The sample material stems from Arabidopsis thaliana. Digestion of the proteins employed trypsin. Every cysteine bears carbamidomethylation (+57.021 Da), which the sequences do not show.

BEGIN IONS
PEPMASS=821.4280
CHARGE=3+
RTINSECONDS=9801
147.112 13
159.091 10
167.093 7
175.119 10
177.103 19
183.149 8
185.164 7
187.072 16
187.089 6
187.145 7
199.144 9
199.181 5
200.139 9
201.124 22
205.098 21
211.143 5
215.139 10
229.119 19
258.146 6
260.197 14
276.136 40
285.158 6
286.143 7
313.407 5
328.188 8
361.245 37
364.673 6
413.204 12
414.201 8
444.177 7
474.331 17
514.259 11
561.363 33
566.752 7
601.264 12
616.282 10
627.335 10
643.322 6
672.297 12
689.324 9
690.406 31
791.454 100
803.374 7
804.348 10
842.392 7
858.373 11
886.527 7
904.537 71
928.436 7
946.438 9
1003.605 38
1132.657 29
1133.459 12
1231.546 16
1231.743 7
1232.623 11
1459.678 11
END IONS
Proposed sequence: GFALDNADAAGEVVEVLTESLTLK (prob. 0.99)
Elemental formula: C108H176N26O39
Theoretical neutral mass: 2461.2588 Da
Matched intensity: 77%
Backbone bonds with an ion: 16 of 23
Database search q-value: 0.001
Observed mass: 2461.262 Da
Cleavage: one end was not made by the enzyme
Interpreted peaks: 147.11 [y1], 177.10 [a2], 187.07 [internal AD], 187.09 [b2-H2O], 187.15 [internal LT-CO], 199.14 [internal VV], 201.12 [internal SL], 205.10 [b2], 215.14 [internal LT], 229.12 [internal LD], 260.20 [y2], 276.14 [b3], 286.14 [internal GEV], 328.19 [internal EVV], 361.25 [y3], 414.20 [internal ALDN], 474.33 [y4], 561.36 [y5], 601.26 [b6-NH3], 672.30 [b7-NH3], 689.32 [b7], 690.41 [y6], 791.45 [y7], 804.35 [b8], 858.37 [b9-NH3], 886.53 [y8-H2O], 904.54 [y8], 946.44 [b10], 1003.61 [y9], 1132.66 [y10], 1231.55 [b13], 1459.68 [b15]